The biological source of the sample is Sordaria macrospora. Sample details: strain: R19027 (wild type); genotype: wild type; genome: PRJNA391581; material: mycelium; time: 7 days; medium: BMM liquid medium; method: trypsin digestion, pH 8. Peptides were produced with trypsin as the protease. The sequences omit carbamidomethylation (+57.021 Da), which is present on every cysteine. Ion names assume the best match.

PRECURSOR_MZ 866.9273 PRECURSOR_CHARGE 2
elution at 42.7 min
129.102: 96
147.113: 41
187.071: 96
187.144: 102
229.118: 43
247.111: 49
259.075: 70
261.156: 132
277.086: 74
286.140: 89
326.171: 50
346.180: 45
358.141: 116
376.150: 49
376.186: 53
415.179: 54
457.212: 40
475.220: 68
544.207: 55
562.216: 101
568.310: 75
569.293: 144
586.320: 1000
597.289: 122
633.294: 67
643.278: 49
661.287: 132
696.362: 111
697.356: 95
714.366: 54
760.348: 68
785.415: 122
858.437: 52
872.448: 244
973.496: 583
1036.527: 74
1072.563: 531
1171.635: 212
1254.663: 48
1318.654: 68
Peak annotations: 147.113 y1 +K, 261.156 y2 +N, 376.186 y3 +D, 586.320 y5 +PL, 785.415 y7 +AQ, 872.448 y8 +S, 973.496 y9 +T, 1072.563 y10 +V, 1171.635 y11 +V, 1318.654 y12 +M[+15.9949], 187.071 b2 +GE, 286.140 b3 +V, 415.179 b4 +E, 562.216 b5 +M[+15.9949], 661.287 b6 +V, 760.348 b7 +V, 129.102 y1-H2O, 568.310 y5-H2O, 569.293 y5-NH3, 696.362 y6-H2O, 697.356 y6-NH3, 1254.663 y12-CH4SO, 544.207 b5-H2O, 597.289 b6-CH4SO, 643.278 b6-H2O, 633.294 a6, 229.118 internal EV, 247.111 internal M[+15.9949]V, 259.075 internal EM[+15.9949]-H2O, 277.086 internal EM[+15.9949], 326.171 internal PLD, 346.180 internal M[+15.9949]VV, 475.220 internal VEM[+15.9949]V
Possible identities:
#1 GEVEM[+15.9949]VVTSAQPLDNK [99%]
PTMs: oxidation on M5
Formula: C72H121N19O28S
Calculated mass: 1731.8349 Da
Error: +3.0 ppm
Explained intensity: 91%
Bond coverage: 12 of 15
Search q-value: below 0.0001
Taxon: Sordaria macrospora